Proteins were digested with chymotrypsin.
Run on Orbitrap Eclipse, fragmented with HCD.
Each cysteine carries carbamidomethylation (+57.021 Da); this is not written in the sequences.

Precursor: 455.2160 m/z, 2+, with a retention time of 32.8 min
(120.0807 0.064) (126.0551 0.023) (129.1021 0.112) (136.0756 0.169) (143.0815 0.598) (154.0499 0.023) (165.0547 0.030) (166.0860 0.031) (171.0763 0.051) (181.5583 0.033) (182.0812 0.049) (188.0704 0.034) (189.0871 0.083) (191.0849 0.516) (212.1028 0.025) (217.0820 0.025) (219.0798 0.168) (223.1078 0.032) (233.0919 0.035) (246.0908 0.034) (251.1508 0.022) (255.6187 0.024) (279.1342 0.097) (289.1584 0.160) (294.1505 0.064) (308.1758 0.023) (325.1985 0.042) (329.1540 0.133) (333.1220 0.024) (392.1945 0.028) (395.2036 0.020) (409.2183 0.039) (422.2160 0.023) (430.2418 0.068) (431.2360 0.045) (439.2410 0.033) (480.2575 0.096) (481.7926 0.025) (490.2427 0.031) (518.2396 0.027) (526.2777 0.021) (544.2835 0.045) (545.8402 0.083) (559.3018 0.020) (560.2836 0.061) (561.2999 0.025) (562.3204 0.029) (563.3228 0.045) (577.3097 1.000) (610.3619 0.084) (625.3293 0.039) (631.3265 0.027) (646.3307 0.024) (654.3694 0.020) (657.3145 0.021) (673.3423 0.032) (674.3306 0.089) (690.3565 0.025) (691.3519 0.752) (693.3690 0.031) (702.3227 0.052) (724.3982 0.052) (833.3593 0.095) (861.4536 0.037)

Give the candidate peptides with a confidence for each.
SMNPARSF (confidence 99%)

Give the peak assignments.
y5 = 577.3097, y6 = 691.3519, a2 = 191.0849, b2 = 219.0798, y5(2+) = 289.1584, y4 = 480.2575, y6-NH3 = 674.3306, Imm-F = 120.0807, y5-NH3 = 560.2836, int(PAR) = 325.1985, y3 = 409.2183, int(MN) = 246.0908, int(NPAR) = 439.2410, y6-H2O = 673.3423, y1 = 166.0860, y3-NH3 = 392.1945, int(NP) = 212.1028, b3 = 333.1220, b6 = 657.3145, y5-H2O = 559.3018

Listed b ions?
b2, b3 and b6.

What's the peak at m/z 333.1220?
It is b3 at m/z 333.1220: the first 3 residues (SMN), charge 1+.

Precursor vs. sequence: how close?
Theory gives m/z 455.2160; the error is then 0.0 ppm.

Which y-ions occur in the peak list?
y1, y3, y4, y5 and y6.